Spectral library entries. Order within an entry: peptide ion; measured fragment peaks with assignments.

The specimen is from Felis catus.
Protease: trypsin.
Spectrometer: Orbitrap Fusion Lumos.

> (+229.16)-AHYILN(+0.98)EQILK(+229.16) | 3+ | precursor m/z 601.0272
101.071(0.07) <Imm-Q>,110.071(0.09) <Imm-H>,136.076(0.43) <Imm-Y>
178.208(0.08),195.077(0.04),199.181(0.03)
219.637(0.07) <b2 2+>,229.119(0.03) <internal LN(+0.98)>,230.171(0.30) <whole tag>
242.150(0.04) <internal QI>,245.077(0.05) <internal N(+0.98)E>,248.181(0.05)
249.160(0.05),258.109(0.03) <internal EQ>,284.124(0.04)
287.171(0.05),301.169(0.32) <b3 2+>,301.208(0.11) <b1>
343.714(0.24),357.711(0.24) <b4 2+>,376.276(0.78) <y1>
410.272(0.05) <a2>,414.253(0.09) <b5 2+>,427.253(0.04)
438.267(0.64) <b2>,445.261(0.18),471.767(0.39) <b6 2+>
489.360(1.00) <y2>,503.286(0.04),522.291(0.04)
530.351(0.05),536.289(0.07) <b7 2+>,544.801(0.06)
558.345(0.40),572.325(0.04),573.333(0.12) <a3>
576.392(0.15),603.356(0.04),673.411(0.04)
674.413(0.04),686.416(0.09) <a4>,690.435(0.08)
691.428(0.08),693.413(0.04),694.409(0.04)
713.477(0.09) <y4-NH3>,714.414(0.30) <b4>,715.430(0.08)
716.440(0.09),721.408(0.38),730.501(0.11) <y4>
773.469(0.05),774.465(0.05),827.499(0.10) <b5>
834.491(0.10),835.495(0.10),859.545(0.06) <y5>
942.523(0.13) <b6>,957.544(0.04) <y6-NH3>,962.554(0.04)
963.550(0.05),974.573(0.07) <y6>,1071.565(0.10) <b7>
1087.648(0.04) <y7>
Est. probability: 0.99

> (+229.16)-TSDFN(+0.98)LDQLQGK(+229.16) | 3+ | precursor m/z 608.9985
100.315(0.02),101.071(0.05) <Imm-Q>,104.158(0.03)
109.314(0.02),110.643(0.02),110.657(0.03)
112.373(0.02),116.029(0.03),120.081(0.15) <Imm-F>
121.167(0.03),136.076(0.03),148.885(0.04)
163.387(0.03),164.463(0.03),171.837(0.04)
178.210(0.37),201.124(0.06) <internal N(+0.98)L-CO>,229.118(0.09) <internal N(+0.98)L>
230.170(0.13) <whole tag>,243.727(0.04),244.093(0.06) <internal DQ>
245.862(0.04),263.102(0.04) <internal DF>,272.177(0.14)
272.669(0.05) <y3-NH3 2+>,303.119(0.04),312.154(0.05)
331.219(0.07) <b1>,361.279(0.05),376.276(0.25) <y1>
390.803(0.04),395.346(0.04),418.253(0.05) <b2>
433.265(0.05),433.298(0.80) <y2>,533.278(0.55) <b3>
543.344(0.06) <y3-H2O>,544.330(0.20) <y3-NH3>,546.382(0.06)
558.347(0.06),561.357(0.60) <y3>,577.823(0.06)
592.319(0.05),613.330(0.04),674.440(0.15) <y4>
680.347(0.17) <b4>,691.361(0.07),702.834(0.04)
785.474(0.06) <y5-NH3>,794.387(0.21),795.374(1.00) <b5>
899.957(0.05),908.460(0.16) <b6>,1002.269(0.04)
1022.500(0.08),1023.488(0.31) <b7>,1040.518(0.05)
1151.544(0.16) <b8>,1187.690(0.05),1455.712(0.04)
1588.551(0.04)
Est. probability: 0.99

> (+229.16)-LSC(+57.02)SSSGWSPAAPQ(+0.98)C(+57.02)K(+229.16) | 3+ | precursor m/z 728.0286
101.071(0.10),102.668(0.04),110.071(0.10)
111.688(0.05),118.169(0.05),120.081(0.55)
133.043(0.09) <Imm-C(cam)>,141.102(0.06),143.343(0.06)
148.195(0.15),148.200(0.27),148.206(0.12)
159.092(0.20) <Imm-W>,169.098(0.13),178.207(0.43)
178.217(0.13),230.170(0.60) <whole tag>,234.137(0.07)
235.108(0.10),239.006(0.08),240.134(0.10) <internal PAA>
240.232(0.07),248.181(0.18),276.066(0.13)
276.135(0.09),282.148(0.08),325.187(0.12)
330.718(0.43),343.254(0.11) <b1>,352.427(0.08)
358.692(0.10),375.274(0.09),376.276(1.00) <y1>
378.681(0.08),379.244(0.24),381.705(0.20) <y4 2+>
442.776(0.13),488.357(0.17),489.360(0.79)
536.308(0.39) <y2>,538.853(0.09),546.269(0.36)
556.252(0.10),574.263(0.74),588.429(0.42)
609.127(0.08),617.303(0.16),624.460(0.08)
645.301(0.47),665.352(0.18) <y3>,677.346(0.09) <b4>
678.606(0.09),688.426(0.11),699.459(0.20)
744.370(0.36) <y12-H2O 2+>,762.404(0.86) <y4>,873.411(0.32)
880.436(0.10) <a7>,908.435(0.51) <b7>,959.270(0.09)
1001.531(0.19) <y7>,1066.521(0.16) <a8>,1094.526(0.14) <b8>
1320.515(0.25)
Est. probability: 0.99

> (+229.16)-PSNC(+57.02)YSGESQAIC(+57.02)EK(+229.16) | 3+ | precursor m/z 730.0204
101.071(0.04) <Imm-Q>,102.055(0.06) <Imm-E>,105.066(0.05)
110.071(0.07),133.043(0.08) <Imm-C(cam)>,136.076(0.29) <Imm-Y>
148.181(0.05),148.194(0.09),148.200(0.15)
148.205(0.11),148.214(0.05),156.384(0.04)
156.430(0.04),160.806(0.04),166.619(0.04)
169.134(0.04),171.617(0.04),178.206(0.24)
178.217(0.09),178.230(0.04),187.071(0.08) <internal GE>
199.071(0.06),216.098(0.12) <internal SQ>,230.170(0.55) <whole tag>
248.181(0.15),255.649(0.05),274.104(0.10) <internal SGE>
287.136(0.06) <internal SQA>,298.712(0.05),325.117(0.06)
361.873(0.04),376.276(0.52) <y1>,414.254(0.10) <b2>
434.830(0.06),438.751(0.06),469.715(0.08)
496.801(0.05),505.320(0.40) <y2>,513.270(0.05)
528.299(0.24) <b3>,553.745(0.08),597.321(0.15)
660.335(0.18) <a4>,665.350(1.00) <y3>,688.330(0.52) <b4>
705.811(0.06),751.324(0.06),760.385(0.06)
770.416(0.06),778.435(0.35) <y4>,823.400(0.19) <a5>
849.471(0.27) <y5>,851.393(0.41) <b5>,920.412(0.07) <b6-H2O>
938.425(0.44) <b6>,995.446(0.32) <b7>,1064.566(0.08) <y7>
1096.496(0.15) <a8>,1124.488(0.30) <b8>,1148.102(0.06)
1193.512(0.08) <b9-H2O>,1211.527(0.12) <b9>,1339.579(0.14) <b10>
1643.401(0.06)
Est. probability: 0.99